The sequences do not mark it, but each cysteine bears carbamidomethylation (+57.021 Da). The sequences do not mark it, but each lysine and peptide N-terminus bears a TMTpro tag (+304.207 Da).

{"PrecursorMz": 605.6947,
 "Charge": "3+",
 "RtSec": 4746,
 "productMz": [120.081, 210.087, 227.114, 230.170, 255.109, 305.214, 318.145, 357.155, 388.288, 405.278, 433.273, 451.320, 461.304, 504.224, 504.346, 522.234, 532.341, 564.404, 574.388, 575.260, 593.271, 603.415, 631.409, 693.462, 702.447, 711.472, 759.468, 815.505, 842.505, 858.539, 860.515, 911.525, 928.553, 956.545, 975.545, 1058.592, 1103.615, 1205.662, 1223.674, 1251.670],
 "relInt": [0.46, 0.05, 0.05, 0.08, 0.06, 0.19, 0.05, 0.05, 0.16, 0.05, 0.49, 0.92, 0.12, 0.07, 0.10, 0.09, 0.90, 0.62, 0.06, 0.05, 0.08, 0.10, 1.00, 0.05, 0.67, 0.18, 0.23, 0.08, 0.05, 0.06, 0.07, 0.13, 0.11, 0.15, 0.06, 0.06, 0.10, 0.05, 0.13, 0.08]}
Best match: QVVAGTN(-nh3)FFIK, high
Modified residues: ammonia loss on N7
Error: +1.9 ppm
Backbone bonds with an ion: 10 of 10
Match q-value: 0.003
Protein match: Cystatin-B (Cstb, P01041)
Species: Rattus norvegicus
Measured neutral mass: 1814.062 Da
Matched peaks: y1+ 451.320 | y2+ 564.404 | y3+ 711.472 | y4+ 858.539 | b1+ 433.273 | b2+ 532.341 | b3+ 631.409 | b4+ 702.447 | b5+ 759.468 | b6+ 860.515 | b9+ 1251.670 | y3-H2O+ 693.462 | b6-H2O+ 842.505 | a1+ 405.278 | a2+ 504.346 | a3+ 603.415 | a9+ 1223.674 | imm F 120.081 | whole tag 305.214

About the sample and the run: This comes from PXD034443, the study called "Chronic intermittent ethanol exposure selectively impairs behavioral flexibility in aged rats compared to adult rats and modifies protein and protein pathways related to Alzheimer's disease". Derived from Rattus norvegicus. The sample: material: hippocampus; time: aged (70 weeks old at start); tmt mix: ethanol gavage and water gavage rats; fraction: 19. Digestion protease: trypsin. The experiment used Q Exactive HF as its mass spectrometer.